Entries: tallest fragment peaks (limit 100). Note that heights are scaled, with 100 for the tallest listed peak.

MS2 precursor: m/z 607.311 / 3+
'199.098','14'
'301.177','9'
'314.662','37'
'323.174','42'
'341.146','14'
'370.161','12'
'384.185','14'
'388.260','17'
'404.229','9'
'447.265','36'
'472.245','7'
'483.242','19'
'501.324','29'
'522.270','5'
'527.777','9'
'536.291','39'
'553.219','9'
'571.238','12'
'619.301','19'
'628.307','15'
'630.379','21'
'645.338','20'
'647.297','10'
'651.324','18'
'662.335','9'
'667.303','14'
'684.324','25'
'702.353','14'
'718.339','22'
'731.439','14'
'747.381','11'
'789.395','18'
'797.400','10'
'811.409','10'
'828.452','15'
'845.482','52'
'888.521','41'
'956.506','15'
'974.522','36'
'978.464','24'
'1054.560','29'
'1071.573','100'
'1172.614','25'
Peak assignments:
388.260 → y3 +IQK
630.379 → y5 +EL
731.439 → y6 +T
845.482 → y7 +N
974.522 → y8 +E
1071.573 → y9 +P
536.291 → y9^2
1172.614 → y10 +T
828.452 → y7-NH3
956.506 → y8-H2O
1054.560 → y9-NH3
527.777 → y9-NH3^2
651.324 → y11-H2O^2
341.146 → int PEN
571.238 → int PENTE
684.324 → int PENTEL
Candidate: VNSSIM[Oxidation]TPENTELIQK (90%)
PTMs: oxidation on M6; Matched intensity: 48%; Backbone bonds with an ion: 7 of 15; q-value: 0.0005; From protein: Protein TRIGALACTOSYLDIACYLGLYCEROL 2, chloroplastic (TGD2, Q9LTR2); Protein positions: 323-338; Species: Arabidopsis thaliana; Measured neutral mass: 1818.911 Da; Order taken from the database: V1-M6, E12-L13, I14-K16

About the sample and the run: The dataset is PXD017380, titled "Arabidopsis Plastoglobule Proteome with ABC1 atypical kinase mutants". The sample originates from Arabidopsis thaliana. Recorded for this sample: strain: Col-0; time: 2.5 weeks growth; medium: soil, 16 hour photoperiod. Protease for the digest: trypsin. Source instrument: Q Exactive.